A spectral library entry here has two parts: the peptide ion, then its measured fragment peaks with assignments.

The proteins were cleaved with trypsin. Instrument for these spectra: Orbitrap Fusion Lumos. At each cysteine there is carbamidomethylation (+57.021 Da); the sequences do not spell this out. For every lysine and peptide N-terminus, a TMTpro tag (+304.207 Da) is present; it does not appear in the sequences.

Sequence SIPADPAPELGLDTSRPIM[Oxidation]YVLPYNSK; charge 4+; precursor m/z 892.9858
2981.159;11
1870.960;5
1701.905;4
1363.698;6
1329.709;11
1307.701;7
1297.717;7
1273.176;12
1261.725;5
1259.170;6
1223.639;7
1218.614;6
1194.638;4
1142.104;8
1137.607;6 (y17++)
1077.587;4
1053.049;4
1026.604;6 (y6 isotope)
1025.600;5 (y6)
963.018;11 (b16++)
956.535;51 (b7)
950.563;8
928.536;5 (a7)
912.509;78 (y5)
895.481;6 (y21+++)
887.516;4
885.506;5 (b6)
865.439;4
851.496;5
837.433;4
815.458;14 (y4)
794.902;5
788.445;100 (b5)
780.903;5
745.870;14
745.364;11
673.420;12 (b4)
663.839;9
652.391;33 (y3)
592.317;4
538.351;21 (y2)
513.300;8 (y6++)
505.330;56 (b2)
487.319;6 (b2-H2O)
477.334;7 (a2)
469.766;4
456.758;41 (y5++)
451.319;26 (y1)
448.247;5 (y5-NH3++)
443.253;17
397.207;8 (int. IPAD)
395.193;6 (int. PAPE)
392.246;19 (b1)
375.165;6 (int. PYN)
340.185;10 (int. PEL)
305.214;6 (whole tag)
284.124;14 (int. PAD)
261.122;11 (int. PY)
233.128;18 (int. PY-CO)
230.170;7
227.102;20 (int. PE)
226.833;6
226.818;42
136.076;8 (immonium Y)
Confidence: 99%

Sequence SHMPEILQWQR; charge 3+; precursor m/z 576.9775
1200.618;4 (y9)
1069.577;85 (y8)
1052.553;6 (y8-NH3)
1051.562;2 (y8-H2O)
1009.565;1
999.530;1 (b6)
972.525;33 (y7)
954.514;6 (y7-H2O)
937.485;2
936.476;1
895.466;1
886.445;3 (b5)
843.482;44 (y6)
826.457;2 (y6-NH3)
767.410;2 (int. PEILQW)
732.322;1
730.399;49 (y5)
713.374;3 (y5-NH3)
680.428;2
660.346;31 (b3)
642.344;2
635.333;3
632.351;17 (a3)
617.315;30 (y4)
600.289;6 (y4-NH3)
599.305;5 (y4-H2O)
581.328;4 (int. PEILQ)
535.292;7 (y8++)
529.305;100 (b2)
528.302;6
511.295;18 (b2-H2O)
501.311;24 (a2)
500.266;4 (b6++)
489.256;17 (y3)
486.269;4
483.300;5
472.229;7 (y3-NH3)
467.306;3
453.270;4 (int. PEIL)
451.321;3
443.725;18 (b5++)
429.728;5
392.246;47 (b1)
379.204;4 (b4++)
374.235;6
358.143;3 (int. MPE)
355.069;6
340.187;18 (int. PEI)
330.676;11 (b3++)
316.678;4
305.214;5 (whole tag)
303.177;6 (y2)
286.151;5 (y2-NH3)
265.156;37 (b2++)
251.159;43
250.658;3
242.152;6 (int. LQ)
227.102;33 (int. PE)
226.831;6
226.815;10
199.107;16 (int. PE-CO)
175.119;11 (y1)
110.071;15 (immonium H)
Confidence: 99%

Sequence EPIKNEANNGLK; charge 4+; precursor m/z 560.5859
1027.556;2
1000.470;6
972.475;3
843.490;14
837.406;54
836.408;4
832.485;2 (y5-NH3)
825.477;7
820.386;3
819.397;10
809.409;7
793.383;2
761.447;2
752.933;3 (b8++)
735.469;3 (y4)
704.352;17
695.912;11 (b7++)
692.352;5
680.426;54
660.394;17 (b6++)
635.332;58
621.425;9 (y3)
617.322;28
607.337;16
595.873;14 (b5++)
591.301;7
579.379;80
538.851;28 (b4++)
534.284;40
531.310;8 (b2)
522.357;29
514.280;13
500.738;6
451.320;100 (y1)
450.316;6
449.181;3
440.598;4
434.257;23 (b1)
420.241;21
413.243;3
410.201;12
401.196;5
396.205;4
388.288;8
348.134;5
343.675;13
334.670;4
320.139;12
309.164;3
305.214;10 (whole tag)
304.172;3
304.129;4
295.167;5
266.158;3
265.118;5
247.107;2
237.123;4
230.170;8
230.114;2
226.831;6
226.814;8
203.082;4
175.086;34
136.076;47
Confidence: 99%

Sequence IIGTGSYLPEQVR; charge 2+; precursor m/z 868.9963
1610.865;6
1609.839;2
1607.849;5
1604.833;7
1603.835;6
1581.863;77
1579.854;81
1575.847;100
1558.821;13
1507.822;12
1504.811;11
1432.780;12
1335.738;4 (b10)
1319.691;86 (y12)
1301.685;3 (y12-H2O)
1206.608;59 (y11)
1149.586;11 (y10)
1109.649;29 (b8)
1081.652;5 (a8)
1048.539;19 (y9)
996.567;20 (b7)
991.519;7 (y8)
978.555;8 (b7-H2O)
968.570;5 (a7)
904.487;6 (y7)
859.989;11 (p-H2O++)
846.980;4
833.504;12 (b6)
815.492;6 (b6-H2O)
746.471;4 (b5)
741.423;9 (y6)
724.394;3 (y6-NH3)
710.379;3
689.450;8 (b4)
674.350;2
661.456;2 (a4)
628.340;28 (y5)
611.312;20 (y5-NH3)
594.286;4
588.403;8 (b3)
568.308;3
561.263;2
551.281;2
548.370;3
531.382;32 (b2)
503.387;4 (a2)
454.229;5 (int. PEQV)
426.232;2
418.298;79 (b1)
417.295;4
402.245;19 (y3)
390.303;36 (a1)
385.218;3 (y3-NH3)
367.208;4
355.160;14 (int. PEQ)
305.214;21 (whole tag)
304.231;2
274.187;3 (y2)
233.179;6
230.169;6
226.831;5
226.816;15
175.118;14 (y1)
136.075;5 (immonium Y)
Confidence: 99%

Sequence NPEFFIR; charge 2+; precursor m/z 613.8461
1071.567;36
1069.555;43
1065.547;100
1064.553;8
1048.522;15
994.511;9
939.488;14 (b5)
905.453;9
842.007;6
808.429;22 (y6)
798.441;40
797.435;10
792.420;20 (b4)
791.406;8 (y6-NH3)
770.447;16
769.442;5
764.431;7
745.333;9
679.429;6
669.400;8
647.700;5
645.354;20 (b3)
644.332;9
622.360;6
582.340;15 (y4)
580.359;8
555.357;20
550.389;6
540.792;11
518.281;9
509.273;7
483.769;17
469.775;5
451.321;19
448.251;59
447.752;12
435.270;8 (y3)
430.207;16
419.258;29 (b1)
418.298;23
399.725;64
399.224;22
390.304;10
385.727;23
358.189;19
335.204;20
334.703;10
306.694;8
305.215;14 (whole tag)
283.139;22
271.176;6 (y2-NH3)
258.920;5
238.117;6
230.171;7
227.102;5
226.832;21
226.816;64
208.492;5
120.081;24 (immonium F)
Confidence: 95%